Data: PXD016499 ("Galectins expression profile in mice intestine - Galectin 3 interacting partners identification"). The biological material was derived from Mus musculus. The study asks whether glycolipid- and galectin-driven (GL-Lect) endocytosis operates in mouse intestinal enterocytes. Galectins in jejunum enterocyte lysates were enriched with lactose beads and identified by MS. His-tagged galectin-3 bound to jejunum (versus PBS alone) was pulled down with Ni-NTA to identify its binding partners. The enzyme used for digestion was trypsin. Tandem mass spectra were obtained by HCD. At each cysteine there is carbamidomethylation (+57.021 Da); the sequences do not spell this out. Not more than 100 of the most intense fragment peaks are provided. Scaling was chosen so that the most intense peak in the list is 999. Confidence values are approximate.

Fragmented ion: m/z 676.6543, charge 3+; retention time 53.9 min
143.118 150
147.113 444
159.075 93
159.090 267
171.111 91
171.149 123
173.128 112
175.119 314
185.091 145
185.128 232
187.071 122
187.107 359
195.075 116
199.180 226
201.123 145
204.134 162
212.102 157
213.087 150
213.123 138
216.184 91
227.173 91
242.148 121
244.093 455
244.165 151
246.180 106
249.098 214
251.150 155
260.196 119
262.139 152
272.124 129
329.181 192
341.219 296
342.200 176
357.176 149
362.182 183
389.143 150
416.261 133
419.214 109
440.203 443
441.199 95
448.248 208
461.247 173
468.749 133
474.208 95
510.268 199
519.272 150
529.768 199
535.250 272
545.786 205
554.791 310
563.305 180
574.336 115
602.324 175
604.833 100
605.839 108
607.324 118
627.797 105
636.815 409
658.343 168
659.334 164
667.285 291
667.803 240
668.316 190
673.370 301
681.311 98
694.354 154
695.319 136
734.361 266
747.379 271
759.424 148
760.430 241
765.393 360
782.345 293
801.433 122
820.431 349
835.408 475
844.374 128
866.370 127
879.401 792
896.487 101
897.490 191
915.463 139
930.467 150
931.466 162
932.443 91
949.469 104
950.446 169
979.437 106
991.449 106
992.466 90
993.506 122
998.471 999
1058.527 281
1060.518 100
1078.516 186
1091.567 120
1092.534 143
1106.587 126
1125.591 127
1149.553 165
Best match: [Acetyl]-VASVAHSAPSEAPSCSPFGK
Confidence in the match: 75%
Precursor neutral mass: 2026.941 Da
Identified fragments:
147.113  y1
185.128  a2
187.107  y2-NH3
204.134  y2
213.123  b2
329.181  int ASVA
440.203  y8 2+
448.248  y4
607.324  b6
667.803  y13 2+
694.354  b7
695.319  y6
747.379  b8-H2O
765.393  b8
782.345  y7
879.401  y8
931.466  b10-H2O
932.443  y9-H2O
949.469  b10
950.446  y9
1060.518  b11-H2O
1078.516  b11
1149.553  b12